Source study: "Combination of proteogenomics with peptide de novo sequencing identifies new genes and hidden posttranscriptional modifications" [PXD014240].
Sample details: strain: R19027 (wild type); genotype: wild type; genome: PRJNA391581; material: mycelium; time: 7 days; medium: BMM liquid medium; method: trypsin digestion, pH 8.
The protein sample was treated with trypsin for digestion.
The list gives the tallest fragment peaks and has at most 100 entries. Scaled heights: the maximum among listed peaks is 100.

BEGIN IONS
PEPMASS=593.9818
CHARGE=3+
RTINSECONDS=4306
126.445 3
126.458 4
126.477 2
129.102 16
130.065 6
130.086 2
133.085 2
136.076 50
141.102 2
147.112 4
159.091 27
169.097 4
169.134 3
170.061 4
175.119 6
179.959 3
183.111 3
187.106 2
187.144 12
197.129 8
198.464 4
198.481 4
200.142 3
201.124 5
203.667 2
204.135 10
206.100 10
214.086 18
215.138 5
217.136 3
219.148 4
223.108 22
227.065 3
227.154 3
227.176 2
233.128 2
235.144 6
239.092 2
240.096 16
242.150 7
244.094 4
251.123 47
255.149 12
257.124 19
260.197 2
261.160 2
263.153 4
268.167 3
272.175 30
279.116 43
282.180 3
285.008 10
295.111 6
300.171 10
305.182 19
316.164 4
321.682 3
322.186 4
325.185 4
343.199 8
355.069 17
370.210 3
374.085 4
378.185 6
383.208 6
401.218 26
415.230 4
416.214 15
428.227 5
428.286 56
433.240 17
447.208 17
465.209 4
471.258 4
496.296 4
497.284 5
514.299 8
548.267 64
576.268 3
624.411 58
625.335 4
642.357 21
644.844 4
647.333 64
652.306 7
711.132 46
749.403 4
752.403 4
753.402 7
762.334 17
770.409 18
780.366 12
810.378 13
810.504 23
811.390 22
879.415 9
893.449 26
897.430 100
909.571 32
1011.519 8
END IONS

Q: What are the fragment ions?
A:
* 147.112 = y1 +K
* 204.135 = y2 +G
* 305.182 = y3 +T
* 433.240 = y4 +Q
* 548.267 = y5 +D
* 647.333 = y6 +V
* 897.430 = y8 +SY
* 300.171 = b2 +WL
* 401.218 = b3 +T
* 514.299 = b4 +L
* 642.357 = b5 +Q
* 770.409 = b6 +Q
* 129.102 = y1-H2O
* 130.086 = y1-NH3
* 187.106 = y2-NH3
* 415.230 = y4-H2O
* 416.214 = y4-NH3
* 879.415 = y8-H2O
* 383.208 = b3-H2O
* 496.296 = b4-H2O
* 625.335 = b5-NH3
* 752.403 = b6-H2O
* 753.402 = b6-NH3
* 272.175 = a2
* 183.111 = internal IS-H2O
* 187.144 = internal LT-CO
* 197.129 = internal LT-H2O
* 201.124 = internal IS
* 215.138 = internal LT
* 242.150 = internal LQ
* 244.094 = internal DQ
* 257.124 = internal QQ
* 325.185 = internal TLQ-H2O
* 343.199 = internal TLQ
* 370.210 = internal LQQ
* 471.258 = internal TLQQ
* 136.076 = imm Y
* 159.091 = imm W

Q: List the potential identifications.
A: WLTLQQISYVDQTGK
Reliability: 99%

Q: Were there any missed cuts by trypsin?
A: None were missed.

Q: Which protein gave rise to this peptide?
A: Nudix hydrolase domain-containing protein (SMACR_08825, A0A8S8ZEF6), residues 86 to 100.